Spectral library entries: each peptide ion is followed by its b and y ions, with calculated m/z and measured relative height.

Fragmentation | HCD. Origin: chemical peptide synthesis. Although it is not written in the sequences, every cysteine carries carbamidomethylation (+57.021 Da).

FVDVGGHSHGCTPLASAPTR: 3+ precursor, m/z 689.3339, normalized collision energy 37
[175.119,622] = y1
[247.144,417] = b2
[266.148,91] = y5(2+)
[362.171,573] = b3
[373.219,197] = y3
[531.289,403] = y5
[602.326,662] = y6
[634.314,101] = y12(2+)
[677.830,98] = y13(2+)
[715.410,371] = y7
[803.381,330] = y16(2+)
[812.462,999] = y8
[910.429,390] = y18(2+)
[913.510,269] = y9
[1073.541,105] = y10
[1130.562,898] = y11
[1267.621,512] = y12
[1354.653,439] = y13

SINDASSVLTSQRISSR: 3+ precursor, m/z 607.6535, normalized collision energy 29
[175.119,25] = y1
[201.123,120] = b2
[315.166,20] = b3
[430.193,14] = b4
[467.757,21] = y8(2+)
[524.299,55] = y9(2+)
[573.833,36] = y10(2+)
[617.349,101] = y11(2+)
[660.865,295] = y12(2+)
[696.384,300] = y13(2+)
[753.897,237] = y14(2+)
[810.919,999] = y15(2+)
[867.461,7] = y16(2+)

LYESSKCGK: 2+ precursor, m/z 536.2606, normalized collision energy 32
[147.113,425] = y1
[204.134,95] = y2
[277.155,373] = b2
[364.165,222] = y3
[398.187,124] = y7(2+)
[406.197,67] = b3
[479.719,516] = y8(2+)
[492.260,56] = y4
[579.292,149] = y5
[666.324,570] = y6
[795.367,999] = y7
[925.408,76] = b8
[958.430,337] = y8

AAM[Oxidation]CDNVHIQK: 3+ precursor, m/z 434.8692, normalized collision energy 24
[143.081,346] = b2
[147.113,128] = y1
[275.171,101] = y2
[290.117,82] = b3
[388.255,122] = y3
[427.230,106] = y7(2+)
[507.245,651] = y8(2+)
[525.314,123] = y4
[580.763,999] = y9(2+)
[616.282,232] = y10(2+)
[679.217,52] = b6
[853.453,84] = y7
[1013.483,53] = y8

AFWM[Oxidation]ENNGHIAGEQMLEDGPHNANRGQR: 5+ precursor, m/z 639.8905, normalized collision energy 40
[175.119,269] = y1
[219.113,95] = b2
[303.178,22] = y2
[318.166,40] = y8(3+)
[351.194,20] = y6(2+)
[360.199,56] = y3
[369.524,39] = y10(3+)
[405.192,45] = b3
[407.866,13] = y11(3+)
[408.215,55] = y7(2+)
[476.745,56] = y8(2+)
[525.271,67] = y9(2+)
[532.255,15] = y14(3+)
[552.222,62] = b9(2+)
[552.228,62] = b4
[553.782,999] = y10(2+)
[611.295,166] = y11(2+)
[675.817,210] = y12(2+)
[698.336,19] = y19(3+)
[732.359,157] = y13(2+)
[797.879,48] = y14(2+)
[861.908,18] = y15(2+)
[954.940,38] = y17(2+)
[990.459,64] = y18(2+)
[1047.001,29] = y19(2+)
[1106.556,18] = y10

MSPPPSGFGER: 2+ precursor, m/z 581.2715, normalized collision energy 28
[175.119,11] = y1
[219.080,20] = b2
[361.183,2] = y3
[375.182,54] = y7(2+)
[413.185,3] = b4
[423.709,256] = y8(2+)
[472.235,999] = y9(2+)
[508.251,3] = y4
[515.751,16] = y10(2+)
[565.273,6] = y5
[652.305,12] = y6
[749.358,111] = y7
[846.410,135] = y8
[943.463,63] = y9
[1030.495,14] = y10

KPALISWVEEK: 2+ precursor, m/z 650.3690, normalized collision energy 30
[147.113,999] = y1
[226.155,289] = b2
[276.155,417] = y2
[405.198,90] = y3
[410.276,125] = b4
[504.266,80] = y4
[523.360,121] = b5
[586.322,809] = y10(2+)
[777.378,395] = y6
[890.462,327] = y7
[1003.546,151] = y8
[1024.583,305] = b9
[1074.583,318] = y9
[1171.636,484] = y10

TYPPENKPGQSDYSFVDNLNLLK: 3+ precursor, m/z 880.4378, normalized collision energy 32
[147.113,224] = y1
[260.197,300] = y2
[265.118,442] = b2
[362.171,50] = b3
[373.281,226] = y3
[459.224,113] = b4
[487.324,323] = y4
[600.408,122] = y5
[702.309,57] = b6
[714.451,449] = y6
[782.849,42] = b14(2+)
[829.478,999] = y7
[905.455,145] = y16(2+)
[928.546,789] = y8
[1026.523,89] = y18(2+)
[1075.615,517] = y9
[1091.045,48] = y19(2+)
[1139.571,566] = y20(2+)
[1162.647,663] = y10
[1188.098,612] = y21(2+)
[1325.710,270] = y11
[1440.737,87] = y12
[1527.769,125] = y13
[1809.902,168] = y16

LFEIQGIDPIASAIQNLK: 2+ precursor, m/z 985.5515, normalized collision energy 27
[147.113,216] = y1
[261.160,336] = b2
[390.202,756] = b3
[503.286,309] = b4
[615.382,304] = y5
[688.366,296] = b6
[773.452,296] = y7
[801.451,354] = b7
[844.489,264] = y8
[1054.625,847] = y10
[1169.652,999] = y11
[1339.758,977] = y13
[1467.817,365] = y14

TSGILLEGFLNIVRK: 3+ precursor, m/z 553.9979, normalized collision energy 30
[147.113,83] = y1
[189.087,410] = b2
[246.108,194] = b3
[303.214,86] = y2
[359.193,87] = b4
[402.282,112] = y3
[472.277,68] = b5
[473.795,150] = y8(2+)
[515.366,70] = y4
[538.317,296] = y9(2+)
[594.859,535] = y10(2+)
[629.409,213] = y5
[651.401,999] = y11(2+)
[707.943,120] = y12(2+)
[736.453,928] = y13(2+)
[742.493,214] = y6
[779.969,433] = y14(2+)
[889.562,86] = y7
[946.583,430] = y8
[1075.626,395] = y9
[1188.710,124] = y10

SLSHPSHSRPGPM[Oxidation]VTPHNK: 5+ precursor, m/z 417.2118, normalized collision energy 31
[147.113,94] = y1
[201.123,240] = b2
[248.137,125] = y4(2+)
[261.156,529] = y2
[298.661,37] = y5(2+)
[381.860,113] = b11(3+)
[398.215,459] = y3
[425.214,45] = b4
[463.223,96] = b13(3+)
[470.239,41] = y8(2+)
[491.918,66] = y13(3+)
[495.267,999] = y4
[520.928,80] = y14(3+)
[547.277,100] = y10(2+)
[553.279,169] = y15(3+)
[562.279,120] = b16(3+)
[572.286,116] = b11(2+)
[596.315,126] = y5
[668.843,154] = y12(2+)
[694.330,64] = b13(2+)
[695.383,72] = y6
[737.373,108] = y13(2+)
[780.889,45] = y14(2+)
[829.415,32] = y15(2+)
[842.419,31] = y7